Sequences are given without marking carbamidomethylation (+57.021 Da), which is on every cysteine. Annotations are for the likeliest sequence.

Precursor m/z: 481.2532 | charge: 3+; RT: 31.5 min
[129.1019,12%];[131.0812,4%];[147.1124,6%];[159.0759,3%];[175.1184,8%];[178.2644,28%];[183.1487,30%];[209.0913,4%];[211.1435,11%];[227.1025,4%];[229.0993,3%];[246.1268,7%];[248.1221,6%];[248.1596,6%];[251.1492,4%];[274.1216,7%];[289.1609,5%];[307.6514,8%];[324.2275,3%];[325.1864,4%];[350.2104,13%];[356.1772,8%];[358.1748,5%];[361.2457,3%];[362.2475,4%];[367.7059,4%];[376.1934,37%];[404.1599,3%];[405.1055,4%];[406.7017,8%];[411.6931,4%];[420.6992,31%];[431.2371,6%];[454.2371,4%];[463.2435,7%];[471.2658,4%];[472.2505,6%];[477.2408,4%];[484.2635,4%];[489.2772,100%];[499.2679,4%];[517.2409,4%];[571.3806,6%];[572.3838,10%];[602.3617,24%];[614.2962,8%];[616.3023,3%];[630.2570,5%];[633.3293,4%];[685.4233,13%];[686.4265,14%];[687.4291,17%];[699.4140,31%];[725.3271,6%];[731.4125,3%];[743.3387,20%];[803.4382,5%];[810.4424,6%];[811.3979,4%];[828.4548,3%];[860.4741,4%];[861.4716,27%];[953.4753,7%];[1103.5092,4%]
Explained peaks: 175.1184 y(1) | 289.1609 y(2) | 376.1934 y(3) | 489.2772 y(4) | 602.3617 y(5) | 699.4140 y(6) | 350.2104 y(6)++ | 828.4548 y(7) | 1103.5092 y(9) | 616.3023 y(10)++ | 211.1435 b(2) | 499.2679 b(4) | 614.2962 b(5) | 307.6514 b(5)++ | 743.3387 b(6) | 420.6992 b(7)++ | 953.4753 b(8) | 477.2408 b(8)++ | 471.2658 y(4)-H2O | 810.4424 y(7)-H2O | 463.2435 y(8)-H2O++ | 725.3271 b(6)-H2O | 411.6931 b(7)-H2O++ | 183.1487 a(2) | 209.0913 int EP-H2O | 227.1025 int EP | 324.2275 int PIL | 404.1599 int KCD | 405.1055 int CDE | 517.2409 int LKCD
Ranked matches:
  PLKCDEPILSNR - very high
Formula: C61H104N18O20S; Calculated monoisotopic mass: 1440.7395 Da; Error: -1.2 ppm; Cleavages seen: 10 of 11

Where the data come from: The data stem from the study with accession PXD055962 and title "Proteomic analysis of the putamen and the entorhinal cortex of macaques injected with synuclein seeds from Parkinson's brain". Experimental condition: organism: Papio (baboon). Digestion: trypsin. Note that the data were acquired on Orbitrap Fusion Lumos with HCD fragmentation.